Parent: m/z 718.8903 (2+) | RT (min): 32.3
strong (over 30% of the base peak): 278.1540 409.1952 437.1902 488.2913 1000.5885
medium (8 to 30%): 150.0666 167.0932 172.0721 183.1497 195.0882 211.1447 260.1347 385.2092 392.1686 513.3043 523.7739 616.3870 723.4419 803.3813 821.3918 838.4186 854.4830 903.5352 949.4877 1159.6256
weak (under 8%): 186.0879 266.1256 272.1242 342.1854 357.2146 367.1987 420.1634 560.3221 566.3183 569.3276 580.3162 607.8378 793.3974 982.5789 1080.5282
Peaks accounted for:
m/z 278.1540: y2
m/z 488.2913: y4
m/z 616.3870: y5
m/z 903.5352: y8
m/z 1000.5885: y9
m/z 569.3276: y10^2
m/z 172.0721: b2
m/z 437.1902: b5
m/z 821.3918: b9
m/z 949.4877: b10
m/z 523.7739: b11^2
m/z 1159.6256: b12
m/z 580.3162: b12^2
m/z 982.5789: y9-H2O
m/z 560.3221: y10-H2O^2
m/z 420.1634: b5-NH3
m/z 803.3813: b9-H2O
m/z 409.1952: a5
m/z 793.3974: a9
m/z 167.0932: GH-CO internal
m/z 183.1497: PI-CO internal
m/z 186.0879: NA internal
m/z 195.0882: GH internal
m/z 211.1447: PI internal
m/z 266.1256: AGH internal
m/z 272.1242: PSS internal
m/z 342.1854: PIM internal
m/z 385.2092: PSSL internal
m/z 513.3043: PSSLK internal
Best candidate: GNAGHPSSLKPIMK
Estimated confidence: 99%
Alternatives: none
Formula: C62H105N19O18S
Precursor mass error: +3.8 ppm
Matched intensity: 86%
Cleavages seen: 8 of 13
Precursor neutral mass: 1435.766 Da
Cleavage: one end was not made by the enzyme
Residues the ladder does not order: G1-N2, A3-G4, S7-L9, M13-K14

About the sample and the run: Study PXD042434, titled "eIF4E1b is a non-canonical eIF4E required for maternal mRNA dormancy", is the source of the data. Biological source: Danio rerio. The proteins were cleaved with trypsin. Fragmentation: HCD.